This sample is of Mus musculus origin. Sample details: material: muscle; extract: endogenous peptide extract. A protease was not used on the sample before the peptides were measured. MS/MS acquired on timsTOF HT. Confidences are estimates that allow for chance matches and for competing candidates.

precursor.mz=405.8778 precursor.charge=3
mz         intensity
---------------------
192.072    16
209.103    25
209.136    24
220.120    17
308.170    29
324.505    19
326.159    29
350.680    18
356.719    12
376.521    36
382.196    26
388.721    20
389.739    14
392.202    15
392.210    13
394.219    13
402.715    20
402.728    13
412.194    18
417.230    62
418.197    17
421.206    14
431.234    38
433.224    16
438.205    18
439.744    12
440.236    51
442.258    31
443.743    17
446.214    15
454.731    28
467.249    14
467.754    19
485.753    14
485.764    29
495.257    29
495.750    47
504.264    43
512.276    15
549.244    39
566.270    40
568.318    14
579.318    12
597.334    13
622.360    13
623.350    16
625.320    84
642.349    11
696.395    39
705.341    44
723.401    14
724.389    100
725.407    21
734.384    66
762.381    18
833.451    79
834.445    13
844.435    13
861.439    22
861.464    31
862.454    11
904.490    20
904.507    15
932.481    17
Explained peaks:
y4: 412.19
y6: 566.27
y8(2+): 454.73
y9(2+): 504.26
y10(3+): 382.20
b2: 209.10
b3: 308.17
b7(2+): 402.72
b9: 932.48
y6-NH3: 549.24
y7-NH3: 705.34
y8-NH3(2+): 446.21
y9-NH3(2+): 495.75
a9: 904.49
internal-VWR: 442.26
internal-HVWR: 579.32
Match: AHVWRPGAGHQ (99%)
Mods: none | Calculated mass: 1214.6057 Da | Explained intensity: 27% | Cleavages seen: 6 of 10 | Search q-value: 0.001